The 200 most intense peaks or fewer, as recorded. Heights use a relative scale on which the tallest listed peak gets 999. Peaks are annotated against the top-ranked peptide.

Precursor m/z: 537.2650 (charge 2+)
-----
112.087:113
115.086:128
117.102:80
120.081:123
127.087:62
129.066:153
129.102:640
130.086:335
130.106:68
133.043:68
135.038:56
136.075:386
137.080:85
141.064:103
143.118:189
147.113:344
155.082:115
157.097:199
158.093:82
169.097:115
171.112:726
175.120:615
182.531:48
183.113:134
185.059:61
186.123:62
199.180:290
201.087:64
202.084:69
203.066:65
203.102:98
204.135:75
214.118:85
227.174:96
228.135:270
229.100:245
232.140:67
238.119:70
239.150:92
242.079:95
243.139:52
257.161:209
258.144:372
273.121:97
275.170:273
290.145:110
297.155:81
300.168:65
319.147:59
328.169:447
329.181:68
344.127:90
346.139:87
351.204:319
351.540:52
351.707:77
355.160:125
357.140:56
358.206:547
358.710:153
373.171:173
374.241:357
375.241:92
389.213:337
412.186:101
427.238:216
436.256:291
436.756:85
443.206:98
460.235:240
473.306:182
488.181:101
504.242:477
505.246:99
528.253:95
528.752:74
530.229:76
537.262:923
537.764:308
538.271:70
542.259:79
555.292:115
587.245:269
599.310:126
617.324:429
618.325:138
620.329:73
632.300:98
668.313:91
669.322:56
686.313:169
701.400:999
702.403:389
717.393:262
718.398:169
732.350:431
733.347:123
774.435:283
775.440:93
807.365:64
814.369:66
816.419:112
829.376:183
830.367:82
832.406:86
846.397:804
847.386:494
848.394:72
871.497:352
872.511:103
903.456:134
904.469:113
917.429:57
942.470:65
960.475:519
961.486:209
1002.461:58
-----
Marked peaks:
m/z 175.120: y1
m/z 290.145: y2
m/z 389.213: y3
m/z 504.242: y4
m/z 617.324: y5
m/z 732.350: y6
m/z 846.397: y7
m/z 129.066: b2
m/z 228.135: b3
m/z 158.093: y1-NH3
m/z 273.121: y2-NH3
m/z 599.310: y5-H2O
m/z 829.376: y7-NH3
m/z 528.253: precursor-H2O^2
m/z 537.262: precursor^2
m/z 112.087: imm R-NH3
m/z 505.246: y4 M+1
m/z 528.752: precursor-H2O^2 M+1
m/z 537.764: precursor^2 M+1
m/z 538.271: precursor^2 M+2
m/z 618.325: y5 M+1
m/z 733.347: y6 M+1
Putative peptide: AGVNDLDVDR - very strong, 99%
Mods: none
Molecular formula: C43H72N14O18
Monoisotopic mass: 1072.5149 Da
Explained intensity: 27%
Bond coverage: 8 of 9
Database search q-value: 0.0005
From protein: Arginine biosynthesis bifunctional protein ArgJ (argJ, Q1LIN7)
Location: 332-341
Neutral mass: 1072.515 Da
Specificity: one end was not made by the enzyme
Order not shown by the fragments: A1-G2

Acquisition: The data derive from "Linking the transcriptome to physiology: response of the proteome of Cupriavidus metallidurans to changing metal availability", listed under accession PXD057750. The analysed material came from Cupriavidus metallidurans CH34. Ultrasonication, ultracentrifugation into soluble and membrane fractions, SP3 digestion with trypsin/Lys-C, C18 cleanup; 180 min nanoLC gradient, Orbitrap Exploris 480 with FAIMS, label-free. Conditions of this sample: medium: Tris-buffered mineral salt medium with sodium gluconate. The sample was digested using trypsin. For these measurements the instrument was Orbitrap Exploris 480 and fragmentation was done by HCD.